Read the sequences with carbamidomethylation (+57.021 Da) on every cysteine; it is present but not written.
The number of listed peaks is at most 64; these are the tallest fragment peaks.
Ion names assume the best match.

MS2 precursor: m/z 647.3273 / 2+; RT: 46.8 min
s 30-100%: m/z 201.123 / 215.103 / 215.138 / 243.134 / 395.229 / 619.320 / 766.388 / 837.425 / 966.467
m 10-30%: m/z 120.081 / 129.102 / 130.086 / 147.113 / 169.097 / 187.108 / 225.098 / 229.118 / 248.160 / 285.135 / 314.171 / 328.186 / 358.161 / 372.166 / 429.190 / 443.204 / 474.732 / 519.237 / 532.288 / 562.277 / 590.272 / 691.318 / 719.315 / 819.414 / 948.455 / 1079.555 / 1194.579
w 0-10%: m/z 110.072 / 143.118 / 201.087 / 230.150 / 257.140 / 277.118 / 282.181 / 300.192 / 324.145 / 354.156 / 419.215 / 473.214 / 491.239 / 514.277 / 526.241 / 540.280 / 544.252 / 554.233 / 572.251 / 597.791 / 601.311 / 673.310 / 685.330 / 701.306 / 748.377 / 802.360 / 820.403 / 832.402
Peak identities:
147.113 y1
248.160 y2
395.229 y3
532.288 y4
619.320 y5
766.388 y6
837.425 y7
419.215 y7++
966.467 y8
1079.555 y9
540.280 y9++
1194.579 y10
597.791 y10++
215.103 b2
328.186 b3
129.102 y1-H2O
130.086 y1-NH3
230.150 y2-H2O
514.277 y4-H2O
601.311 y5-H2O
748.377 y6-H2O
819.414 y7-H2O
820.403 y7-NH3
948.455 y8-H2O
474.732 y8-H2O++
187.108 a2
300.192 a3
201.087 EA internal
201.123 DL-CO internal
215.138 LE-CO internal
225.098 SH internal
229.118 DL internal
243.134 LE internal
257.140 HF-CO internal
285.135 HF internal
314.171 LEA internal
354.156 FSH-H2O internal
358.161 DLE internal
372.166 FSH internal
443.204 AFSH internal
473.214 SHFT internal
519.237 FSHF internal
110.072 imm. H
120.081 imm. F
Hits: {"VDLEAFSHFTK": "99%"}
Modified residues: none; Molecular formula: C60H88N14O18; Monoisotopic mass: 1292.6401 Da; Error: -0.0 ppm; Share of listed intensity explained: 82%; Bonds covered: 10 of 10; From protein: Thyroid hormone receptor beta (THRB, P10828); Protein's organism: Homo sapiens; Neutral mass: 1292.640 Da; Order not fixed by the main ion series: none

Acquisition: The analysed material came from Homo sapiens. Proteins were cut into peptides with trypsin. Ion dissociation was performed by HCD.